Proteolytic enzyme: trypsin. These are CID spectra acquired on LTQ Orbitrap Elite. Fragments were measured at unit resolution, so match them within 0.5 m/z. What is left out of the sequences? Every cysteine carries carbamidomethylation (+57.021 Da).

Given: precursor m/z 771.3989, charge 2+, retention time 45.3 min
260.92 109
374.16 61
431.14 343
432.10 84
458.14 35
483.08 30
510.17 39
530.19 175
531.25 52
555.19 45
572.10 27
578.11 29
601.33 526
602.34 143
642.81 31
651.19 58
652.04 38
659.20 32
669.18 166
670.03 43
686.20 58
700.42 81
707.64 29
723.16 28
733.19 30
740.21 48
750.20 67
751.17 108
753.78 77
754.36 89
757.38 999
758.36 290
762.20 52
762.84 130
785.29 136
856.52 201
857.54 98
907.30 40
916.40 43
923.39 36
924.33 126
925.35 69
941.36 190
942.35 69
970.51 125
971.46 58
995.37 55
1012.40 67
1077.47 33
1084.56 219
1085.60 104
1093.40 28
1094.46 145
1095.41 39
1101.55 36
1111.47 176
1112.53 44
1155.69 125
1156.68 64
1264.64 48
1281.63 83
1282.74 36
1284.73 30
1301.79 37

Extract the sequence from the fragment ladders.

The precursor ion at m/z 771.3989 carries charge 2+, so its neutral mass is 1540.783 Da.

y ions, from the C-terminus, starting at water plus a proton (19.018):
y(n) 260.92: +241.90 = a gap consistent with E + L/I, or K/Q + N
y(n) 374.16: +113.24 = L/I
y(n) 431.14: +56.98 = G
y(n) 530.19: +99.05 = V
y(n) 601.33: +71.14 = A
y(n) 700.42: +99.09 = V
y(n) 757.38: +56.96 = G
y(n) 856.52: +99.14 = V
y(n) 970.51: +113.99 = N
y(n) 1084.56: +114.05 = N
y(n) 1155.69: +71.13 = A
y(n) 1284.73: +129.04 = E
The whole peptide (MH+) lies 257.06 above the last y ion, matching a gap consistent with A + W, or C(+57.02) + P, or E + K/Q, or R + T

b ladder, read from the N-terminal end, beginning with a proton (1.007):
b(n) 458.14: +457.13 = a gap that this step does not resolve
b(n) 572.10: +113.96 = N
b(n) 686.20: +114.10 = N
b(n) 785.29: +99.09 = V
b(n) 941.36: +156.07 = a gap consistent with R, or G + V
b(n) 1012.40: +71.04 = A
b(n) 1111.47: +99.07 = V
b(n) 1281.63: +170.16 = a gap consistent with A + V, or G + L/I
From the end of the b ladder to the whole peptide (MH+, less water): 242.15 = a gap consistent with E + L/I, or K/Q + N

Sequence with mass gaps: [gap 257.06]EANNVGVAVGL[gap 241.90]. Leu and Ile weigh the same, so both are written L.

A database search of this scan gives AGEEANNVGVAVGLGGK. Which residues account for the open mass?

257.06 = AGE (calculated 257.101)
241.90 = GGK (calculated 242.138)
The whole peptide comes to 1540.785 Da, against 1540.783 measured.

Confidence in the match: 0.99
What each peak is: 260.92 [y3], 374.16 [y4], 431.14 [y5], 432.10 [y5 13C], 458.14 [b5], 530.19 [y6], 531.25 [y6 13C], 555.19 [b6-NH3], 572.10 [b6], 601.33 [y7], 602.34 [y7 13C], 642.81 [y14^2+], 669.18 [b7-NH3], 670.03 [b7-NH3 13C], 686.20 [b7], 700.42 [y8], 757.38 [y9], 758.36 [y9 13C], 785.29 [b8], 856.52 [y10], 857.54 [y10 13C], 923.39 [b10-H2O], 924.33 [b10-NH3], 925.35 [b10-NH3 13C], 941.36 [b10], 942.35 [b10 13C], 970.51 [y11], 971.46 [y11 13C], 995.37 [b11-NH3], 1012.40 [b11], 1084.56 [y12], 1085.60 [y12 13C], 1093.40 [b12-H2O], 1094.46 [b12-NH3], 1095.41 [b12-NH3 13C], 1111.47 [b12], 1112.53 [b12 13C], 1155.69 [y13], 1156.68 [y13 13C], 1264.64 [b14-NH3], 1281.63 [b14], 1282.74 [b14 13C], 1284.73 [y14]